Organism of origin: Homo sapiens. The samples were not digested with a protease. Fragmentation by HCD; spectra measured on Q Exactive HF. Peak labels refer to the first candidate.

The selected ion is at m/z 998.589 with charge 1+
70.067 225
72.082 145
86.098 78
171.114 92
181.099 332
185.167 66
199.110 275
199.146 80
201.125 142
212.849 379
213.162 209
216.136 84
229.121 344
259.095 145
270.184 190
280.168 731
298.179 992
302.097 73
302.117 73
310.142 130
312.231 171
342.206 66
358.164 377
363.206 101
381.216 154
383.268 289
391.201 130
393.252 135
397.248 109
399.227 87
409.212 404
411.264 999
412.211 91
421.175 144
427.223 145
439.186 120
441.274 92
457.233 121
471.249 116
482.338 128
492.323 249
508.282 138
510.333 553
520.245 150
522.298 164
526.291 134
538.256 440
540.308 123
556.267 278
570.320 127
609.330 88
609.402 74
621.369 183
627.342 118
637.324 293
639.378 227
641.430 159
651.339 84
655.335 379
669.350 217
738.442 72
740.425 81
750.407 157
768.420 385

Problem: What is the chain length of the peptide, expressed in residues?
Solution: It has 9 residues.

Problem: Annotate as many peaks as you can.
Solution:
641.430	y6
229.121	b2
358.164	b3
556.267	b5
655.335	b6
768.420	b7
213.162	y2-H2O
538.256	b5-H2O
637.324	b6-H2O
750.407	b7-H2O
201.125	a2
627.342	a6
740.425	a7
280.168	PTV-H2O internal
298.179	PTV internal
312.231	VLV internal
411.264	PTVL internal
427.223	EPTV internal
510.333	PTVLV internal
70.067	imm. P
72.082	imm. V
86.098	imm. L/I

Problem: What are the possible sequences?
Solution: VEEPTVLVL [high]